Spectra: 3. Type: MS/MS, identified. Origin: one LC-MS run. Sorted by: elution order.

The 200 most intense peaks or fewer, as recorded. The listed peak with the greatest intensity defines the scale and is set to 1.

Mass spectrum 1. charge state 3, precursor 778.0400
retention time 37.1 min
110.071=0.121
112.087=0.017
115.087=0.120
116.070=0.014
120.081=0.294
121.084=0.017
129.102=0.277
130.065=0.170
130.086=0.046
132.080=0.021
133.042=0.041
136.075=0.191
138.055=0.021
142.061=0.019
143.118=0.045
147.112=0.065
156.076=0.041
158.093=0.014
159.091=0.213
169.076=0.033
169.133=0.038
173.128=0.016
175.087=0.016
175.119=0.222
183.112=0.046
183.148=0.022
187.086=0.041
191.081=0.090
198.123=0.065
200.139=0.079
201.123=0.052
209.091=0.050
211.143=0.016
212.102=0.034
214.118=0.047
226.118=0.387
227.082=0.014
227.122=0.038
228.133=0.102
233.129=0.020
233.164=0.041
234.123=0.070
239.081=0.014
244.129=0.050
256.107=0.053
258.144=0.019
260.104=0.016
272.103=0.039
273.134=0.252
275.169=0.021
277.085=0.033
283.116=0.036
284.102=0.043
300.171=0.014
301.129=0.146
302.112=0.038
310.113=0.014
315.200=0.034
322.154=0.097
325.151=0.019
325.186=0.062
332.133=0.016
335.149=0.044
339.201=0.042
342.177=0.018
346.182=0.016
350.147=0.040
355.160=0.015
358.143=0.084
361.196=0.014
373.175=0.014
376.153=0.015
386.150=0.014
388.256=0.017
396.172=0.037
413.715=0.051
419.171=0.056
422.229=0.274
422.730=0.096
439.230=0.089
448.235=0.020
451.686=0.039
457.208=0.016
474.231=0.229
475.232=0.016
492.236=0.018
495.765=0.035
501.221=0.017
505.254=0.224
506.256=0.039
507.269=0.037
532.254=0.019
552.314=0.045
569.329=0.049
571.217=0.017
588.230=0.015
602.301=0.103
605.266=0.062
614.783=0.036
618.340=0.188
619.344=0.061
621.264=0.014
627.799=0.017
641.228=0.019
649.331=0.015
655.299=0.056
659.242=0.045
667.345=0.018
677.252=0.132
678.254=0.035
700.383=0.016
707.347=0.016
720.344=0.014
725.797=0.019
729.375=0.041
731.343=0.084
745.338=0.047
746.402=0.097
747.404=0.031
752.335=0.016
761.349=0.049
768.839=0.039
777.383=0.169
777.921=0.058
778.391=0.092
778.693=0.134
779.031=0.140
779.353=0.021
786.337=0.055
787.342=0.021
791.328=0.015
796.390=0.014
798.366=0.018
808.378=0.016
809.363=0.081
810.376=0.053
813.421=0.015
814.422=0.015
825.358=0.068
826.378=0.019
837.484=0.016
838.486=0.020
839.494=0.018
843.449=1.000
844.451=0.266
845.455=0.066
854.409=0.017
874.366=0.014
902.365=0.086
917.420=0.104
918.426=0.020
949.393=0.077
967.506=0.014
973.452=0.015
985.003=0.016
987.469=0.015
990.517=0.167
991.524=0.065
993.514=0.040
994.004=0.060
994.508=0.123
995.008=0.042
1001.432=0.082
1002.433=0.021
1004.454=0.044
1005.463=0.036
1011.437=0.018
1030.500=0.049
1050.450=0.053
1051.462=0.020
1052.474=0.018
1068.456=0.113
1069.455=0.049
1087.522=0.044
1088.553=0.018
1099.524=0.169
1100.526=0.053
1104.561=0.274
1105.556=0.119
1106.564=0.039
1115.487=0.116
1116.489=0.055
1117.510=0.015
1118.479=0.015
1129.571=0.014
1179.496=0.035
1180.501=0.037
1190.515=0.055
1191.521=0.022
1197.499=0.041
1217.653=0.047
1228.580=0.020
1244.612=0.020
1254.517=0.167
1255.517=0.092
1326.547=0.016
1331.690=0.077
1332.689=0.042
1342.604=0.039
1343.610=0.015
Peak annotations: 175.119 (y1 +R); 335.149 (y2 +C[+57.0215]); 448.235 (y3 +L); 505.254 (y4 +G); 618.340 (y5 +L); 746.402 (y6 +Q); 843.449 (y7 +P); 422.229 (y7^2+); 990.517 (y8 +F); 495.765 (y8^2+); 1104.561 (y9 +N); 1217.653 (y10 +I); 1331.690 (y11 +N); 244.129 (b2 +DK); 373.175 (b3 +E); 187.086 (b3^2+); 677.252 (b6 +GSC[+57.0215]); 902.365 (b8 +PQ); 451.686 (b8^2+); 1001.432 (b9 +V); 501.221 (b9^2+); 1115.487 (b10 +N); 614.783 (b11^2+ +I); 1342.604 (b12 +N); 745.338 (b13^2+ +F); 158.093 (y1-NH3); 729.375 (y6-NH3); 413.715 (y7-NH3^2+); 226.118 (b2-H2O); 355.160 (b3-H2O); 659.242 (b6-H2O); 874.366 (a8); 200.139 (internal-QV-CO); 214.118 (internal-VN); 228.133 (internal-QV); 258.144 (internal-KE); 325.186 (internal-PQV); 339.201 (internal-PQL); 342.177 (internal-QVN); 386.150 (internal-C[+57.0215]PQ); 439.230 (internal-PQVN); 552.314 (internal-PQVNI); 112.087 (R-NH3 immonium); 120.081 (F immonium); 133.042 (C(cam) immonium); 121.084 (F immonium M+1); 227.122 (b2-H2O M+1); 422.730 (y7^2+ M+1); 506.256 (y4 M+1); 619.344 (y5 M+1); 678.254 (b6 M+1); 747.404 (y6 M+1); 844.451 (y7 M+1); 845.455 (y7 M+2); 991.524 (y8 M+1); 1002.433 (b9 M+1); 1105.556 (y9 M+1); 1106.564 (y9 M+2); 1116.489 (b10 M+1); 1332.689 (y11 M+1); 1343.610 (b12 M+1)
Peptide call: DKEGSC[+57.0215]PQVNINFPQLGLC[+57.0215]R (0.90)

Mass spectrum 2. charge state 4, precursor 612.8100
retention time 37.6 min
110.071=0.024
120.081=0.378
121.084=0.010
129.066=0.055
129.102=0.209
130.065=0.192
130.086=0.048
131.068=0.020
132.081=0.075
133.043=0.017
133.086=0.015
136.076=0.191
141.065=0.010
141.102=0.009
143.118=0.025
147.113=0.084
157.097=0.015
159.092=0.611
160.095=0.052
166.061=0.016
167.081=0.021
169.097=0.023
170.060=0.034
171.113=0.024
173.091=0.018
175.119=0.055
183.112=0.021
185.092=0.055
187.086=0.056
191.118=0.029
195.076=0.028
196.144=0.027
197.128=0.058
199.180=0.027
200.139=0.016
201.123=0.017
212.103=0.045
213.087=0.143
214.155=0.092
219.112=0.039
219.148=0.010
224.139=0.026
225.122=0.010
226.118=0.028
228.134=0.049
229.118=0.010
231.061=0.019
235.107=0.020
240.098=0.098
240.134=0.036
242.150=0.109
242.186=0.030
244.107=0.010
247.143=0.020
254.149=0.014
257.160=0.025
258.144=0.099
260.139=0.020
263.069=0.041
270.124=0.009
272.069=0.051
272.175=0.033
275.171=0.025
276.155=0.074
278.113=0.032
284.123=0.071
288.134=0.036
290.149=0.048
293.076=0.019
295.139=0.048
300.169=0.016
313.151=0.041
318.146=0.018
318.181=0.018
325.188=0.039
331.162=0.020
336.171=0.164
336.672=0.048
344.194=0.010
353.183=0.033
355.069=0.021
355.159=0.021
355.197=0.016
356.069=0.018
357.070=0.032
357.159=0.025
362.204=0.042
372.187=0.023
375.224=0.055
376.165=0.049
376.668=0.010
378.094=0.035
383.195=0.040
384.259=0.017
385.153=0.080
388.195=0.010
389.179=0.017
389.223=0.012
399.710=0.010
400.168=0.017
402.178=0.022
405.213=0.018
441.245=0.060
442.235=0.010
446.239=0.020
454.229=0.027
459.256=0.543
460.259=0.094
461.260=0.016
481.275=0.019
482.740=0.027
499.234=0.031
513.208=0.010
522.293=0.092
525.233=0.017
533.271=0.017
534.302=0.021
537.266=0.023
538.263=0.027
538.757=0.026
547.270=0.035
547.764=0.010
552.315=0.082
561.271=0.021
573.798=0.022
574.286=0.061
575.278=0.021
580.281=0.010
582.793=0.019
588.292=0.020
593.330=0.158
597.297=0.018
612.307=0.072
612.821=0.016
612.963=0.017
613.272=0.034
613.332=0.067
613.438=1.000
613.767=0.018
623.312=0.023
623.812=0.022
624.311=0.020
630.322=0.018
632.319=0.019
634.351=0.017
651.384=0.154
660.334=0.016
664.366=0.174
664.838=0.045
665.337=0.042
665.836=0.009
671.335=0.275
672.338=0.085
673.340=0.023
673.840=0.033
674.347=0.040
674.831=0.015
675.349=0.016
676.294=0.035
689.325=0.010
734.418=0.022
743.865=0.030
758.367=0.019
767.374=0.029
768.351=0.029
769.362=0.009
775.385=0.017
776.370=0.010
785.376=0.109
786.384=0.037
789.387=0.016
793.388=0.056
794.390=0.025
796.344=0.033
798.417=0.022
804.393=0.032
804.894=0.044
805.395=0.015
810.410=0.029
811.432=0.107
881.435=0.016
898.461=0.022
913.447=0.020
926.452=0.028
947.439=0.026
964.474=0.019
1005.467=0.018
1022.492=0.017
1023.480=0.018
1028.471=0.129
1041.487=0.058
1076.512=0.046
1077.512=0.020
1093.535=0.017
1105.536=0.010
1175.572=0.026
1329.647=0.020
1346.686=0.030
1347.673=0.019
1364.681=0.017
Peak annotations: 147.113 (y1 +K); 275.171 (y2 +Q); 362.204 (y3 +S); 459.256 (y4 +P); 574.286 (y5 +D); 671.335 (y6 +P); 336.171 (y6^2+); 785.376 (y7 +N); 898.461 (y8 +L); 242.150 (b2 +QL); 405.213 (b3 +Y); 810.410 (b6 +NKY); 1022.492 (b8 +PD); 1093.535 (b9 +A); 547.270 (b9^2+); 632.319 (b11^2+ +VA); 1364.681 (b12 +T); 129.102 (y1-H2O); 130.086 (y1-NH3); 257.160 (y2-H2O); 258.144 (y2-NH3); 344.194 (y3-H2O); 173.091 (y3-NH3^2+); 441.245 (y4-H2O); 442.235 (y4-NH3); 767.374 (y7-H2O); 768.351 (y7-NH3); 881.435 (y8-NH3); 224.139 (b2-H2O); 225.122 (b2-NH3); 630.322 (b5-NH3); 793.388 (b6-NH3); 1005.467 (b8-NH3); 1076.512 (b9-NH3); 538.263 (b9-H2O^2+); 538.757 (b9-NH3^2+); 1175.572 (b10-NH3); 588.292 (b10-NH3^2+); 623.312 (b11-H2O^2+); 1346.686 (b12-H2O); 673.840 (b12-H2O^2+); 214.155 (a2); 143.118 (internal-AV-CO); 157.097 (internal-PS-CO); 167.081 (internal-PS-H2O); 171.113 (internal-AV); 185.092 (internal-PS); 200.139 (internal-LN-CO); 212.103 (internal-NP); 213.087 (internal-PD); 228.134 (internal-LN); 260.139 (internal-TW-CO); 270.124 (internal-TW-H2O); 272.175 (internal-WL-CO); 278.113 (internal-YN); 284.123 (internal-PDA); 288.134 (internal-TW); 295.139 (internal-PSQ-H2O); 300.169 (internal-WL); 313.151 (internal-PSQ); 325.188 (internal-LNP); 383.195 (internal-PDAV); 454.229 (internal-PDAVA); 525.233 (internal-PDPSQ); 136.076 (Y immonium); 159.092 (W immonium); 160.095 (W immonium M+1); 336.672 (y6^2+ M+1); 460.259 (y4 M+1); 461.260 (y4 M+2); 623.812 (b11-H2O^2+ M+1); 624.311 (b11-H2O^2+ M+2); 672.338 (y6 M+1); 673.340 (y6 M+2); 674.347 (b12-H2O^2+ M+1); 786.384 (y7 M+1); 794.390 (b6-NH3 M+1); 1077.512 (b9-NH3 M+1)
Peptide call: QLYNKYPDAVATWLNPDPSQK (0.99)

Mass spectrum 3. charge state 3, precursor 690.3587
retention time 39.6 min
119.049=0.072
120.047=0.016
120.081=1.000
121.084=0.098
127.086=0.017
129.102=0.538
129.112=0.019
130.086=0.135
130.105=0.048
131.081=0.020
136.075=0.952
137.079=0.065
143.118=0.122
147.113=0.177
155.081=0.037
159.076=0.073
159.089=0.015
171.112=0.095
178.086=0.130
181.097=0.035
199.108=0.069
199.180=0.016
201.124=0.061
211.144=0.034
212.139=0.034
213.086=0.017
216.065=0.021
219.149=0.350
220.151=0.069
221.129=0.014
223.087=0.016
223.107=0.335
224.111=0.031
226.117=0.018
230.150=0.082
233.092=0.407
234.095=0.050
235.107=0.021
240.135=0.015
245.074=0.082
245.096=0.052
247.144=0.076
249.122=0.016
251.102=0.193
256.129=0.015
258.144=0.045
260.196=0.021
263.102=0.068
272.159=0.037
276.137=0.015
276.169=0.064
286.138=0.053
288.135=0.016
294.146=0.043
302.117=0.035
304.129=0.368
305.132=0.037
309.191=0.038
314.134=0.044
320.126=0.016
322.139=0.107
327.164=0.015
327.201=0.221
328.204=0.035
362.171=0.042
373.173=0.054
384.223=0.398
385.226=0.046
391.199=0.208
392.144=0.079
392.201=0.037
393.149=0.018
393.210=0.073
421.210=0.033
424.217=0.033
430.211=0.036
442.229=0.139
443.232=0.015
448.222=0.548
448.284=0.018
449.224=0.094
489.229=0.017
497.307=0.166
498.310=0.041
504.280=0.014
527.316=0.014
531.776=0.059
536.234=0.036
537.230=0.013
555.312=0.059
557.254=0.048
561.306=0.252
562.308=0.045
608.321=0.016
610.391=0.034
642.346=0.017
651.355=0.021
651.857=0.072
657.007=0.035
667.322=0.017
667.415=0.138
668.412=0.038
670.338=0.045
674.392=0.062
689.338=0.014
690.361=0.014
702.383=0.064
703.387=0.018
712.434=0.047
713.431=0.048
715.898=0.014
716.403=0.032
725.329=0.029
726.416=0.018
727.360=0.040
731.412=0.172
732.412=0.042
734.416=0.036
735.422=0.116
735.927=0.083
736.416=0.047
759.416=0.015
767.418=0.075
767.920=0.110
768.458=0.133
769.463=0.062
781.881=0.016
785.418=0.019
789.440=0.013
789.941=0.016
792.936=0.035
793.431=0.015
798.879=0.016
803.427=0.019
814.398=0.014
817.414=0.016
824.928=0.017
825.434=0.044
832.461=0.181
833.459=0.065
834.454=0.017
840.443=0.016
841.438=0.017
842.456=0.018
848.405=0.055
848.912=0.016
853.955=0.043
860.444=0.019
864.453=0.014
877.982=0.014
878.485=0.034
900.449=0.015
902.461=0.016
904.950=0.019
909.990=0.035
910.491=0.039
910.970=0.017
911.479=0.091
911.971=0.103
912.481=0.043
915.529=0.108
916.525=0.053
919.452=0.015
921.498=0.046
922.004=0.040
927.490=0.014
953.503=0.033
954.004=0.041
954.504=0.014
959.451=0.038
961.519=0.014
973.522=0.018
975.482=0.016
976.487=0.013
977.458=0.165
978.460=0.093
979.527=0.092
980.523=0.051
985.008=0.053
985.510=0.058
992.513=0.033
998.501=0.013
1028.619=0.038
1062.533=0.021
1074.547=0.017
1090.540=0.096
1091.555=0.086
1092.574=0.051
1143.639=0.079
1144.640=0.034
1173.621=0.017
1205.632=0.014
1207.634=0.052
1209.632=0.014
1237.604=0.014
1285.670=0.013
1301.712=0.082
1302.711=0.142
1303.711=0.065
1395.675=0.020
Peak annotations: 147.113 (y1 +K); 294.146 (y2 +M[+15.9949]); 391.199 (y3 +P); 448.222 (y4 +G); 561.306 (y5 +I); 674.392 (y6 +L); 731.412 (y7 +G); 832.461 (y8 +T); 979.527 (y9 +F); 1207.634 (y11 +DI); 767.418 (y14^2+ +PTK); 824.928 (y15^2+ +D); 909.990 (y17^2+ +AV); 953.503 (y18^2+ +S); 251.102 (b2 +YS); 322.139 (b3 +A); 421.210 (b4 +V); 536.234 (b5 +D); 977.458 (b9); 489.229 (b9^2+); 1090.540 (b10 +I); 1237.604 (b11 +F); 1395.675 (b13 +TG); 129.102 (y1-H2O); 130.086 (y1-NH3); 230.150 (y2-CH4SO); 276.137 (y2-H2O); 327.201 (y3-CH4SO); 384.223 (y4-CH4SO); 430.211 (y4-H2O); 497.307 (y5-CH4SO); 610.391 (y6-CH4SO); 667.415 (y7-CH4SO); 768.458 (y8-CH4SO); 915.529 (y9-CH4SO); 961.519 (y9-H2O); 1028.619 (y10-CH4SO); 1143.639 (y11-CH4SO); 735.422 (y14-CH4SO^2+); 792.936 (y15-CH4SO^2+); 877.982 (y17-CH4SO^2+); 921.498 (y18-CH4SO^2+); 233.092 (b2-H2O); 304.129 (b3-H2O); 959.451 (b9-H2O); 223.107 (a2); 393.210 (a4); 690.361 (precursor^3+); 127.086 (internal-GP-CO); 131.081 (internal-SA-CO); 143.118 (internal-AV-CO); 155.081 (internal-GP); 159.076 (internal-SA); 171.112 (internal-AV); 181.097 (internal-PT-H2O); 199.108 (internal-PT); 213.086 (internal-DP); 221.129 (internal-FT-CO); 240.135 (internal-SAV-H2O); 245.096 (internal-PM[+15.9949]); 249.122 (internal-FT); 258.144 (internal-SAV); 272.159 (internal-TGL); 286.138 (internal-AVD); 302.117 (internal-GPM[+15.9949]); 314.134 (internal-DPT); 373.173 (internal-SAVD); 442.229 (internal-DPTK); 504.280 (internal-KDIF); 555.312 (internal-PTKDI); 702.383 (internal-PTKDIF); 120.081 (F immonium); 136.075 (Y immonium); 121.084 (F immonium M+1); 130.105 (y1-H2O M+1); 137.079 (Y immonium M+1); 224.111 (a2 M+1); 234.095 (b2-H2O M+1); 305.132 (b3-H2O M+1); 328.204 (y3-CH4SO M+1); 385.226 (y4-CH4SO M+1); 392.201 (y3 M+1); 443.232 (internal-DPTK M+1); 449.224 (y4 M+1); 498.310 (y5-CH4SO M+1); 562.308 (y5 M+1); 703.387 (internal-PTKDIF M+1); 732.412 (y7 M+1); 735.927 (y14-CH4SO^2+ M+1); 767.920 (y14^2+ M+1); 769.463 (y8-CH4SO M+1); 793.431 (y15-CH4SO^2+ M+1); 833.459 (y8 M+1); 910.491 (y17^2+ M+1); 916.525 (y9-CH4SO M+1); 922.004 (y18-CH4SO^2+ M+1); 954.004 (y18^2+ M+1); 954.504 (y18^2+ M+2); 978.460 (b9 M+1); 980.523 (y9 M+1); 1144.640 (y11-CH4SO M+1)
Peptide call: YSAVDPTKDIFTGLIGPM[+15.9949]K (0.99)

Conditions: Organism: Homo sapiens. Conditions of this sample: material: urine; clinical group: healthy; extract: protein fraction (ultrafiltration retentate, digested); fraction: fraction 6; method: LC-MS/MS, Q Exactive. Peptide fragmentation: HCD.